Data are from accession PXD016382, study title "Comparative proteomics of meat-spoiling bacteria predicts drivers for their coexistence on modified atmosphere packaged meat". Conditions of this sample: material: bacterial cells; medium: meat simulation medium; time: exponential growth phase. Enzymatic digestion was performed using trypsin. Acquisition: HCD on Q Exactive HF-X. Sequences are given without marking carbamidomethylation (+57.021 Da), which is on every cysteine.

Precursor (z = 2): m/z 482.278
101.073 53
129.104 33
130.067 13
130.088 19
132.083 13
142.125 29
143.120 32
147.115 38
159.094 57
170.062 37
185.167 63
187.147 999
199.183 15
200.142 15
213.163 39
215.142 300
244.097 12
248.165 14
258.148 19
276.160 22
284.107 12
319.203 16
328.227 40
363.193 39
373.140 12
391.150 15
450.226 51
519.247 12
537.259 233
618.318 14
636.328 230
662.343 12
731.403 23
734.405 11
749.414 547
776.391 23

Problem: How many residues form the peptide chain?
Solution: 9 residues long.

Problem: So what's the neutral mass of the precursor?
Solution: 962.541 Da [(m/z − 1.00728) × 2].

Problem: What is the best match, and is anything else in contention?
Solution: TIIVSSSEK
Chance of being right: 99%

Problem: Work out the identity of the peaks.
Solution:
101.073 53 unknown
129.104 33 y1-H2O
130.067 13 unknown
130.088 19 y1-NH3
132.083 13 unknown
142.125 29 unknown
143.120 32 unknown
147.115 38 y1
159.094 57 unknown
170.062 37 unknown
185.167 63 internal IV-CO
187.147 999 a2
199.183 15 unknown
200.142 15 unknown
213.163 39 internal IV
215.142 300 b2
244.097 12 unknown
248.165 14 unknown
258.148 19 y2-H2O
276.160 22 y2
284.107 12 unknown
319.203 16 unknown
328.227 40 b3
363.193 39 y3
373.140 12 unknown
391.150 15 internal SSSE
450.226 51 y4
519.247 12 y5-H2O
537.259 233 y5
618.318 14 y6-H2O
636.328 230 y6
662.343 12 unknown
731.403 23 y7-H2O
734.405 11 unknown
749.414 547 y7
776.391 23 unknown

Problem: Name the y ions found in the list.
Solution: y1, y2, y3, y4, y5, y6 and y7.